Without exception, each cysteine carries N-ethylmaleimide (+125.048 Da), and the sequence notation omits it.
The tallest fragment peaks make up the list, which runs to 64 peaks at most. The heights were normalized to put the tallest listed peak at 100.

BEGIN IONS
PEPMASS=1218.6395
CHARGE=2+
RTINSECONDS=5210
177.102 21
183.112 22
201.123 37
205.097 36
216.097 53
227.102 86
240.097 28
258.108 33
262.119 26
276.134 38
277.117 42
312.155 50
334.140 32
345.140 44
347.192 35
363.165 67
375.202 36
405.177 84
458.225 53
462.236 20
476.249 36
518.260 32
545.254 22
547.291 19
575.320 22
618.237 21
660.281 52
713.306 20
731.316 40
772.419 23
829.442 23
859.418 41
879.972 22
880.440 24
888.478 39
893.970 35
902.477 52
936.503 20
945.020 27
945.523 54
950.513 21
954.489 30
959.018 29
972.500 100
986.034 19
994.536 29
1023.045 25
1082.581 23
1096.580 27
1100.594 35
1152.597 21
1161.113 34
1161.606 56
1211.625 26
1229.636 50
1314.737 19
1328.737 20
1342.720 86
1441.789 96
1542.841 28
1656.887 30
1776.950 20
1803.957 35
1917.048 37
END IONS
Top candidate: ISEQSDAKLKEIVTNFLAGFEP 0.99
Theoretical neutral mass: 2435.2584 Da; Mass error: +2.5 ppm; Share of listed intensity explained: 82%; Bonds covered: 19 of 21; Neutral mass: 2435.264 Da; Residues whose order the peaks leave open: I1-S2, E3-Q4
Ions assigned:
201.123 b2 +IS
458.225 b4 +EQ
545.254 b5 +S
660.281 b6 +D
731.316 b7 +A
859.418 b8 +K
972.500 b9 +L
1100.594 b10 +K
1229.636 b11 +E
1342.720 b12 +I
1441.789 b13 +V
1542.841 b14 +T
1656.887 b15 +N
1803.957 b16 +F
902.477 b16²⁺
1917.048 b17 +L
959.018 b17²⁺
994.536 b18²⁺ +A
1023.045 b19²⁺ +G
1096.580 b20²⁺ +F
1161.113 b21²⁺ +E
227.102 y2-H2O
183.112 b2-H2O
312.155 b3-H2O
713.306 b7-H2O
954.489 b9-H2O
1082.581 b10-H2O
1211.625 b11-H2O
893.970 b16-NH3²⁺
950.513 b17-NH3²⁺
986.034 b18-NH3²⁺
1152.597 b21-NH3²⁺
177.102 internal GF-CO
205.097 internal GF
216.097 internal QS
240.097 internal EQ-H2O
258.108 internal EQ
262.119 internal NF
276.134 internal AGF
277.117 internal FE
334.140 internal GFE
345.140 internal SEQ
363.165 internal TNF
375.202 internal NFL
405.177 internal AGFE
462.236 internal VTNF
476.249 internal TNFL
1161.606 b21²⁺ isotope

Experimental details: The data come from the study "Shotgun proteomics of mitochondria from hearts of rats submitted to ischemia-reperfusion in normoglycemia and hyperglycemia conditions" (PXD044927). Species: Rattus norvegicus. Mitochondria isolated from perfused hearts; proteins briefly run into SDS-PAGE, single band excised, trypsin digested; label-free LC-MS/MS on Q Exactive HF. The sample: material: cardiac mitochondria; treatment: ex vivo ischemia-reperfusion; medium: hyperglycemic Krebs-Henseleit buffer. Cleavage enzyme: trypsin. Spectra were acquired on Q Exactive HF.